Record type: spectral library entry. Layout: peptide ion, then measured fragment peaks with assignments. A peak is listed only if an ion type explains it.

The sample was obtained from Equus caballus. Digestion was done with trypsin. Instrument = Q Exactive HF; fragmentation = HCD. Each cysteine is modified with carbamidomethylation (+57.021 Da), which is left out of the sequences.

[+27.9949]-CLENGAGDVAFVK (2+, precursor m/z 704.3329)
302.117 (rel. 100) b2
147.113 (rel. 88) y1
977.505 (rel. 85) y10
863.462 (rel. 72) y9
395.208 (rel. 63) y8-NH3++
602.224 (rel. 59) b5
274.123 (rel. 44) a2
464.287 (rel. 43) y4
393.250 (rel. 36) y3
246.181 (rel. 36) y2
189.033 (rel. 35) b1
431.160 (rel. 33) b3
960.481 (rel. 33) y10-NH3
563.355 (rel. 33) y5
1106.549 (rel. 31) y11
1089.526 (rel. 30) y11-NH3
806.442 (rel. 28) y8
Probability correct: 0.90

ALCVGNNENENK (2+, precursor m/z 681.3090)
918.390 (rel. 100) y8
345.159 (rel. 47) b3
232.111 (rel. 45) internal CV-CO
157.133 (rel. 44) a2
1017.459 (rel. 43) y9
1177.490 (rel. 25) y10
185.128 (rel. 20) b2
901.363 (rel. 15) y8-NH3
260.106 (rel. 14) internal CV
504.242 (rel. 14) y4
861.369 (rel. 14) y7
261.156 (rel. 13) y2
747.326 (rel. 11) y6
633.283 (rel. 7) y5
589.248 (rel. 7) y10++
1000.434 (rel. 6) y9-NH3
147.112 (rel. 6) y1
1160.462 (rel. 6) y10-NH3
274.123 (rel. 5) internal LC
317.166 (rel. 5) a3
390.198 (rel. 5) y3
580.239 (rel. 4) y10-H2O++
244.092 (rel. 4) internal NE
372.189 (rel. 3) y3-H2O
730.299 (rel. 3) y6-NH3
244.129 (rel. 3) y2-NH3
487.219 (rel. 3) y4-NH3
844.343 (rel. 3) y7-NH3
431.172 (rel. 2) internal CVGN
615.273 (rel. 2) y5-H2O
509.230 (rel. 2) y9++
358.137 (rel. 2) internal NNE
415.160 (rel. 2) internal GNNE
Probability correct: 0.99

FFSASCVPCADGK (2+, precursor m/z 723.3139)
647.282 (rel. 100) y6
267.149 (rel. 55) a2
1151.482 (rel. 33) y11
993.412 (rel. 25) y9
295.144 (rel. 19) b2
444.153 (rel. 14) internal PCAD
746.351 (rel. 12) y7
364.165 (rel. 12) b3-H2O
1064.451 (rel. 12) y10
906.379 (rel. 10) y8
382.176 (rel. 8) b3
204.135 (rel. 8) y2
629.270 (rel. 7) y6-H2O
390.198 (rel. 7) y4
319.164 (rel. 5) y3
329.128 (rel. 5) internal PCA
1133.462 (rel. 4) y11-H2O
550.230 (rel. 3) y5
258.092 (rel. 3) internal PC
248.070 (rel. 3) internal SC
159.076 (rel. 3) internal SA
235.108 (rel. 3) internal FS
567.239 (rel. 3) y11-H2O++
288.135 (rel. 3) internal FSA-H2O
435.202 (rel. 3) b4-H2O
207.112 (rel. 2) internal FS-CO
217.099 (rel. 2) internal FS-H2O
406.141 (rel. 2) internal SASC
781.338 (rel. 2) b7-H2O
306.146 (rel. 2) internal FSA
246.108 (rel. 2) internal SAS
728.345 (rel. 2) y7-H2O
640.775 (rel. 1) y12-H2O++
347.138 (rel. 1) internal SCV
889.351 (rel. 1) y8-NH3
501.177 (rel. 1) internal PCADG
197.128 (rel. 1) internal VP
Probability correct: 0.99